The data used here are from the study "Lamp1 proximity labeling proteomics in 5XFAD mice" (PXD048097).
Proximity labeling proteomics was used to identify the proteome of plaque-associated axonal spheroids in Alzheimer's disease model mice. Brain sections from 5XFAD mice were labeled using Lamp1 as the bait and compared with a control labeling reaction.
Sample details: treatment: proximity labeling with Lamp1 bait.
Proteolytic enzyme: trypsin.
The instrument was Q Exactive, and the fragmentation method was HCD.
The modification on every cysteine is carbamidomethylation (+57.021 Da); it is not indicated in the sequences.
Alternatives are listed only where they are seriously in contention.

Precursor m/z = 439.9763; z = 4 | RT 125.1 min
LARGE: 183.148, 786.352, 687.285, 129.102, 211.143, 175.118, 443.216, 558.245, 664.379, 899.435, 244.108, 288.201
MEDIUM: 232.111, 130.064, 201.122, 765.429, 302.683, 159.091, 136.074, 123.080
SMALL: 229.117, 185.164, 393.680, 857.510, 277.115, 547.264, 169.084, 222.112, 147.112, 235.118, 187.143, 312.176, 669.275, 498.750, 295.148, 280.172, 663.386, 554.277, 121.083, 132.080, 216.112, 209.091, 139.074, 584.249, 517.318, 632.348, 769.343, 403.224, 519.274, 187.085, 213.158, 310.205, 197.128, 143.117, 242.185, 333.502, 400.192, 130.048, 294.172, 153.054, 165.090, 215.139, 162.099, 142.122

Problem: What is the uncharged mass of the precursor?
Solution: 1755.876 Da, found by subtracting 1.00728 from the m/z and multiplying the difference by 4.

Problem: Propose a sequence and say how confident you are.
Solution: LKGWFEPIVEDMHR
P(correct): 99%

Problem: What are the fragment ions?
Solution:
y1 175.118
y2 312.176
y3 443.216
y3++ 222.112
y4 558.245
y5 687.285
y6 786.352
y6++ 393.680
y7 899.435
y8++ 498.750
b2 242.185
b5 632.348
y2-NH3 295.148
y5-H2O 669.275
int PIVED 554.277
immonium W 159.091